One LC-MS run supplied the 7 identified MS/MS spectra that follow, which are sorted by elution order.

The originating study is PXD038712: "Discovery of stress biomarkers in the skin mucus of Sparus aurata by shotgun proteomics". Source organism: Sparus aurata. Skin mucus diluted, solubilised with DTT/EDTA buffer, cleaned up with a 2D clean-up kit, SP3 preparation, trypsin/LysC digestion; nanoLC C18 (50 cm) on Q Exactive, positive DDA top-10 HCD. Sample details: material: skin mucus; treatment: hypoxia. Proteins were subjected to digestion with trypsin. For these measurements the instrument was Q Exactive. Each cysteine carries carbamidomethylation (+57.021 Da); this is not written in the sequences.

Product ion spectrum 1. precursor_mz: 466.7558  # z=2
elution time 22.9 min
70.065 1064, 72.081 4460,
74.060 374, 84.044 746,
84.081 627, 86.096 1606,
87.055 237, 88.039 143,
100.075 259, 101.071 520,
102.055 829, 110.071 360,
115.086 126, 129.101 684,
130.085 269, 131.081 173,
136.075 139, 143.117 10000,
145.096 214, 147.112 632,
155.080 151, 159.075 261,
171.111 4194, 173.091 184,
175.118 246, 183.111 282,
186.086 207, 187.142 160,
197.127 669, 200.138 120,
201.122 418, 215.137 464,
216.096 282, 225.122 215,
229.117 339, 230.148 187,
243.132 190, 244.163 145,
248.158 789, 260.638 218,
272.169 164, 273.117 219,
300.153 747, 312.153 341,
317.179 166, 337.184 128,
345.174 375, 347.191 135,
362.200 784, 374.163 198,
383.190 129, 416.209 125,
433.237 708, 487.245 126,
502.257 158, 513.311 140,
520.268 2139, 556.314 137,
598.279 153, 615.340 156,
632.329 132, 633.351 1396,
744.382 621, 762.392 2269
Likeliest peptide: AVELSANTK
Confidence: confident
Alternative assignments: nothing close
Calculated monoisotopic mass: 931.4975 Da | Precursor mass error: -0.4 ppm | Explained intensity: 86% | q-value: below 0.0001 | From protein: Transketolase (TKTL2, A0A671USA3)
Fragment matches:
y1 147.11
y2 248.16
y3 362.20
y4 433.24
y5 520.27
y5(2+) 260.64
y6 633.35
y6(2+) 317.18
y7 762.39
b2 171.11
b3 300.15
y1-18 129.10
y1-17 130.09
y2-18 230.15
y3-17 345.17
y4-17 416.21
y5-18 502.26
y6-18 615.34
y7-18 744.38
a2 143.12
int. SA-28 131.08
int. SA 159.08
int. LS-18 183.11
int. AN 186.09
int. LS 201.12
int. EL-28 215.14
int. NT 216.10
int. EL-18 225.12
int. VE 229.12
int. EL 243.13
int. SAN 273.12
int. SANT 374.16
imm(V) 72.08
imm(T) 74.06
imm(E-18) 84.04
imm(K-17) 84.08
imm(L/I) 86.10
imm(N) 87.06
imm(E) 102.06

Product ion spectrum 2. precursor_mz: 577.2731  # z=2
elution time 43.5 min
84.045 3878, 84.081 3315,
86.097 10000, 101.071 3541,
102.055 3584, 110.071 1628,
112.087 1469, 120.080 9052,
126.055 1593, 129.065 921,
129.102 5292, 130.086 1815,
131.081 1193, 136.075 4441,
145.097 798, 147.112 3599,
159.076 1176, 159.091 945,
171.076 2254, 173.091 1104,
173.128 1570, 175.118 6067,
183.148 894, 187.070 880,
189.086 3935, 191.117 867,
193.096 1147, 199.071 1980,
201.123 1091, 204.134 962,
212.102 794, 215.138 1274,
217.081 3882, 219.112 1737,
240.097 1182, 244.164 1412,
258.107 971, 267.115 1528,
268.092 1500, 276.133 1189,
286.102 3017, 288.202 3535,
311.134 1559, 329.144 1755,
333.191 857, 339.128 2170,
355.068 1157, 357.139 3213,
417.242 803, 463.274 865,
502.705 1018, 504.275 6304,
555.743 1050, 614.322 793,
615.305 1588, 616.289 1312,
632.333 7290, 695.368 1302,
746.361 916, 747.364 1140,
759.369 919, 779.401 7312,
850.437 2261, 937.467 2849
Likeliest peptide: ESSAFQSELR
Confidence: fairly confident
Alternative assignments: nothing close
Calculated monoisotopic mass: 1152.5411 Da | Precursor mass error: -8.2 ppm | Explained intensity: 61% | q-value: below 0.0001 | From protein: Ubiquitin protein ligase E3 component n-recognin 4 (UBR4, A0A671TLH6)
Fragment matches:
y1 175.12
y2 288.20
y3 417.24
y4 504.28
y5 632.33
y6 779.40
y7 850.44
y8 937.47
b2 217.08
y5-18 614.32
y5-17 615.31
b2-18 199.07
b3-18 286.10
b4-18 357.14
a1 102.06
a2 189.09
int. SA-28 131.08
int. SA 159.08
int. AF-28 191.12
int. AF 219.11
int. FQ 276.13
imm(E-18) 84.05
imm(L/I) 86.10
imm(Q) 101.07
imm(R-17) 112.09
imm(F) 120.08

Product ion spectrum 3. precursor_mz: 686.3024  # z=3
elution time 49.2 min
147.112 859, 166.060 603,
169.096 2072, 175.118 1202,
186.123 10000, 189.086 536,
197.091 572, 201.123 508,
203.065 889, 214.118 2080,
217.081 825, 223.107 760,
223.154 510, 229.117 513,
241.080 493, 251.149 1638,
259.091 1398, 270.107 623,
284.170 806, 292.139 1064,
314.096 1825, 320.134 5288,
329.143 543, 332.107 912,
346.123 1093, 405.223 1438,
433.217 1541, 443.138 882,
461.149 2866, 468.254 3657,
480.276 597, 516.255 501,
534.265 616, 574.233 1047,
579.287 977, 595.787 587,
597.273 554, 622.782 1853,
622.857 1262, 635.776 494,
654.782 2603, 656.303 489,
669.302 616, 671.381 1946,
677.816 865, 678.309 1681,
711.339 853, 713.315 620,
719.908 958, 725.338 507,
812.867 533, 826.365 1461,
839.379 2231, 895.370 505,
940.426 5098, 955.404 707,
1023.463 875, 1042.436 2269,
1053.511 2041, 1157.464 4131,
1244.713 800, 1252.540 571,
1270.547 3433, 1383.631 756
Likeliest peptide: NVDSEEILDSEDDQPSHK
Confidence: confident
Alternative assignments: nothing close
Calculated monoisotopic mass: 2055.8869 Da | Precursor mass error: -0.7 ppm | Explained intensity: 44% | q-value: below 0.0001 | From protein: Uncharacterized LOC115573344 (apol1, A0A671WG68)
Fragment matches:
y1 147.11
y2 284.17
y4 468.25
y6 711.34
y7 826.37
y8 955.40
y9 1042.44
y10 1157.46
y11 1270.55
y11(2+) 635.78
y12 1383.63
b2 214.12
b3 329.14
y5-17 579.29
y11-18 1252.54
b2-17 197.09
a2 186.12
int. DSE-18 314.10
int. DSE 332.11
int. SEE 346.12
int. DSEE 461.15

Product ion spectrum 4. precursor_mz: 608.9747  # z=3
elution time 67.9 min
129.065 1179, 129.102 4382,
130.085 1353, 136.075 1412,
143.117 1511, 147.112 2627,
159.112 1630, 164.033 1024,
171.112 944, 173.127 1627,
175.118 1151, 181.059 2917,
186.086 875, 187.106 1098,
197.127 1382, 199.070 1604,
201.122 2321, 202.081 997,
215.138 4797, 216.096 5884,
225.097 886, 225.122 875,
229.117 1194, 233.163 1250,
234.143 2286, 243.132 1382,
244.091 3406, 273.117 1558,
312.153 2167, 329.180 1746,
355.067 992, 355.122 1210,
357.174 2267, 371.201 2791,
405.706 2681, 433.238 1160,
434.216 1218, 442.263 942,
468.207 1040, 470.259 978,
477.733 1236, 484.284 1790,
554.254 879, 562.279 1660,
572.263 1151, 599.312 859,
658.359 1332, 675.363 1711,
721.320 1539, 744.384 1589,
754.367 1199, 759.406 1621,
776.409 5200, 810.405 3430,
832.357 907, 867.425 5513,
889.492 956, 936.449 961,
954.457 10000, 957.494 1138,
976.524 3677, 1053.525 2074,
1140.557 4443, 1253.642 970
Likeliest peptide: SQGADLLSVSGPNDLHSK
Confidence: confident
Alternative assignments: nothing close
Calculated monoisotopic mass: 1823.9014 Da | Precursor mass error: +0.5 ppm | Explained intensity: 60% | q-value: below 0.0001 | From protein: Lymphocyte antigen 75 (LY75, A0A671XYD7)
Fragment matches:
y1 147.11
y2 234.14
y3 371.20
y4 484.28
y5 599.31
y7 810.41
y7(2+) 405.71
y8 867.43
y8(2+) 434.22
y9 954.46
y9(2+) 477.73
y10 1053.53
y11 1140.56
y12 1253.64
b2 216.10
b3 273.12
b6 572.26
y1-18 129.10
y1-17 130.09
y9-18 936.45
b2-17 199.07
b6-18 554.25
b8-18 754.37
int. GA 129.07
int. SV-28 159.11
int. LS-28 173.13
int. QG 186.09
int. SV 187.11
int. LS 201.12
int. HS 225.10
int. DL 229.12
int. GAD 244.09
int. GADL 357.17

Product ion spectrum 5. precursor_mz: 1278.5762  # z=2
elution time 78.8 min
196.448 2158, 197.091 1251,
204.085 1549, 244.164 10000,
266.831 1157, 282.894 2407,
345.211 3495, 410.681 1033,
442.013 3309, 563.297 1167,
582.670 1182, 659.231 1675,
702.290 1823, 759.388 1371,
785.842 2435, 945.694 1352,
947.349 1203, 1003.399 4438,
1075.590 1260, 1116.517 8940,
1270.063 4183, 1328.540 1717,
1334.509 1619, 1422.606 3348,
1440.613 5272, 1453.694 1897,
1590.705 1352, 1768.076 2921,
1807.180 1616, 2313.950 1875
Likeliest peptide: (ac)-TAEEQTSEGQHSIPMEGEDITPK
Confidence: fairly confident
Alternative assignments: nothing close
Calculated monoisotopic mass: 2555.1333 Da | Precursor mass error: +1.8 ppm | Explained intensity: 55% | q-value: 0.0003 | From protein: peptidylprolyl isomerase (FKBP4, A0A671VNT5)
Fragment matches:
y2 244.16
y3 345.21
y7 759.39
y10 1116.52
y13 1453.69
b6 702.29
b13 1440.61
b2-18 197.09
b13-18 1422.61
parent-17(2+) 1270.06
int. PMEGED 659.23

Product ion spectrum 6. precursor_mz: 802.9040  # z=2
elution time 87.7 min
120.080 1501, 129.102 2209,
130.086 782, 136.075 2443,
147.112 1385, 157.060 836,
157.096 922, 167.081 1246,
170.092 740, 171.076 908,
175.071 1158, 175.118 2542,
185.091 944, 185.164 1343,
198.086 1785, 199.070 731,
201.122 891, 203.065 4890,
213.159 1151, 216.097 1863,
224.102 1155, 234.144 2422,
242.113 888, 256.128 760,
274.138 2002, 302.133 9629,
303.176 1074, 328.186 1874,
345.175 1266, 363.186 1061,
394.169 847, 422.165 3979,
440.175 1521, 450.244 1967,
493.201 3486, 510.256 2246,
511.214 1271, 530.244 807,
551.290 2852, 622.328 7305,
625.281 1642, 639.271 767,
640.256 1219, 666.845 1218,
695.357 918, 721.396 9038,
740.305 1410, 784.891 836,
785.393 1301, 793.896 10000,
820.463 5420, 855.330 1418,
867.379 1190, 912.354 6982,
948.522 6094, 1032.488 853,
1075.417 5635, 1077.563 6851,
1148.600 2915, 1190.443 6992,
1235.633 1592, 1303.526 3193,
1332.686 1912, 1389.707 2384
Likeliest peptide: QSGPSAEQVVATFQR
Confidence: confident
Alternative assignments: nothing close
Calculated monoisotopic mass: 1603.7954 Da | Precursor mass error: -1.2 ppm | Explained intensity: 51% | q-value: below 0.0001 | From protein: Prefoldin subunit 2 (PFDN2, A0A671VI89)
Fragment matches:
y1 175.12
y2 303.18
y3 450.24
y4 551.29
y5 622.33
y6 721.40
y7 820.46
y8 948.52
y9 1077.56
y10 1148.60
y11 1235.63
y12 1332.69
y12(2+) 666.85
y13 1389.71
y13(2+) 695.36
b2 216.10
b2-18 198.09
b2-17 199.07
b5-17 440.18
b6-17 511.21
b7-18 639.27
b7-17 640.26
b9-17 867.38
parent-18(2+) 793.90
int. PS-28 157.10
int. PS-18 167.08
int. PS 185.09
int. SGP-18 224.10
int. SGP 242.11
int. PSA 256.13
imm(F) 120.08

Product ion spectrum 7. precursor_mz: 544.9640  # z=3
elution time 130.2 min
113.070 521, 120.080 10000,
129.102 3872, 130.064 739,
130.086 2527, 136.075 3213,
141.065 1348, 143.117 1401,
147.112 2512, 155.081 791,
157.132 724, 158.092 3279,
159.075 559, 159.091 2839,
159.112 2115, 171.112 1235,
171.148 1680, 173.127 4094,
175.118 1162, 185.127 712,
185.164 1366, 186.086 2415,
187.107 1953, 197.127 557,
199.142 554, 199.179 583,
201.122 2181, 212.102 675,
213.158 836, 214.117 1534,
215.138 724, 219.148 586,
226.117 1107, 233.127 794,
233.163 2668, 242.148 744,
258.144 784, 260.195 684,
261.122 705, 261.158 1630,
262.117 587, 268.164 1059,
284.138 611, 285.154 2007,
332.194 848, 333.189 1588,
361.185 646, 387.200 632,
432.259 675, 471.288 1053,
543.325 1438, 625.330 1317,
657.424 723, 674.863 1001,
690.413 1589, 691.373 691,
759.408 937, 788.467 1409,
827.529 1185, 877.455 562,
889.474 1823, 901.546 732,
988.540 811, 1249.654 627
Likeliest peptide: NAVVGGFVSHYLLEK
Confidence: fairly confident
Alternative assignments: nothing close
Calculated monoisotopic mass: 1631.8671 Da | Precursor mass error: +1.9 ppm | Explained intensity: 42% | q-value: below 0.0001 | From protein: Unconventional myosin-VI (MYO6, A0A671YSM6)
Fragment matches:
y1 147.11
y7 889.47
y8 988.54
y11 1249.65
y11(2+) 625.33
y12(2+) 674.86
b2 186.09
b3 285.15
y1-18 129.10
y1-17 130.09
y2-18 258.14
a2 158.09
int. VGG 214.12
int. GGF 262.12
int. VGGF 361.19
imm(F) 120.08
imm(Y) 136.08